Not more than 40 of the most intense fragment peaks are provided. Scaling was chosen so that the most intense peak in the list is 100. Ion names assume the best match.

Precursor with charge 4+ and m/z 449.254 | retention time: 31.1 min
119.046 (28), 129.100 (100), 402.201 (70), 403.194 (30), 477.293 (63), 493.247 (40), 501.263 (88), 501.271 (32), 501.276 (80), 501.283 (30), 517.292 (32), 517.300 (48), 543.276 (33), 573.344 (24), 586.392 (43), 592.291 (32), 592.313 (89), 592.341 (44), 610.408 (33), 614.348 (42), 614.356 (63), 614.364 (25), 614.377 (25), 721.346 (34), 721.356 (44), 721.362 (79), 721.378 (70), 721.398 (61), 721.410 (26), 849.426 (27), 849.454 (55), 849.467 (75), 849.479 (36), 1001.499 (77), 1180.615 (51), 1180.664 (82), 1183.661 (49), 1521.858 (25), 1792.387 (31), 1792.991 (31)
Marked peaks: 592.313 [y6] | 501.263 [b5] | 1180.664 [y11] | 721.362 [y7] | 402.201 [b4] | 849.454 [y8] | 614.348 [b6] | 493.247 [y5] | 517.292 [y10++]
Sequences that fit:
  SAKDVLFAIKEVGFRGG	99%
Modifications: none | Monoisotopic mass: 1792.9836 Da | Intensity explained: 30% | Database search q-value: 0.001 | Taxon: Homo sapiens | Observed mass: 1792.987 Da | Residues the ladder does not order: S1-D4, A8-I9, G13-G17

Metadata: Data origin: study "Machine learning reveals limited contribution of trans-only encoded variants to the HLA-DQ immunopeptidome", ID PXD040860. Source organism: Homo sapiens. The sample: run type: fraction series; strain: IHW09043; material: HLA-homozygous B lymphoblastoid cells; medium: RPMI with 15% fetal bovine serum and sodium pyruvate; extract: HLA-DQ-bound peptides (SPVL3 antibody affinity eluate); fraction: RP-HPLC fraction 24. Protease digestion: not performed. The instrument used was TripleTOF 5600.